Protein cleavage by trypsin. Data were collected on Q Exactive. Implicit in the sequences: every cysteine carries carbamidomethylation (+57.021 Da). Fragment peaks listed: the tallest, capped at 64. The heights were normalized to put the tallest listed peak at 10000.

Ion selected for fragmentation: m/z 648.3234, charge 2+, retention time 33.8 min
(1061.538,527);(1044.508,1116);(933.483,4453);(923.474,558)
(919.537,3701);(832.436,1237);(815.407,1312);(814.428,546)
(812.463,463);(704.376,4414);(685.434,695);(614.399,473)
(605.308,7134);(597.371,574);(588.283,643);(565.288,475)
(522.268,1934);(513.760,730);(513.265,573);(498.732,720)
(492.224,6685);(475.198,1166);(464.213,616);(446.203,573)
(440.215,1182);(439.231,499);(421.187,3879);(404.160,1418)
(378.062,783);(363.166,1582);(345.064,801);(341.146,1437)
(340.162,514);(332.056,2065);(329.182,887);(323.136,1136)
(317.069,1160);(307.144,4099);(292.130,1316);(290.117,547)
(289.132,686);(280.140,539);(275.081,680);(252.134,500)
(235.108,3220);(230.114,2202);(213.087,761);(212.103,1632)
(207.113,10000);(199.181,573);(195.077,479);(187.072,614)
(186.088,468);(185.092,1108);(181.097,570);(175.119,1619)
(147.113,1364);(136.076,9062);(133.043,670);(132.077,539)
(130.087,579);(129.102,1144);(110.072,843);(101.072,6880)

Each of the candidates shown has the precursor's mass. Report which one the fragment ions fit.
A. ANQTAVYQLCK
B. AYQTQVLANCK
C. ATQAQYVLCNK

Candidate B, AYQTQVLANCK.

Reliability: 99%
Peaks accounted for:
147.113  y1+
307.144  y2+
421.187  y3+
492.224  y4+
605.308  y5+
704.376  y6+
832.436  y7+
933.483  y8+
1061.538  y9+
235.108  b2+
363.166  b3+
464.213  b4+
129.102  y1-H2O+
130.087  y1-NH3+
289.132  y2-H2O+
290.117  y2-NH3+
404.160  y3-NH3+
475.198  y4-NH3+
588.283  y5-NH3+
815.407  y7-NH3+
1044.508  y9-NH3+
522.268  y9-H2O++
446.203  b4-H2O+
207.113  a2+
186.088  AN internal
212.103  QT-H2O internal
230.114  QT internal
275.081  NC internal
292.130  YQ internal
329.182  TQV internal
101.072  imm Q
133.043  imm C(cam)
136.076  imm Y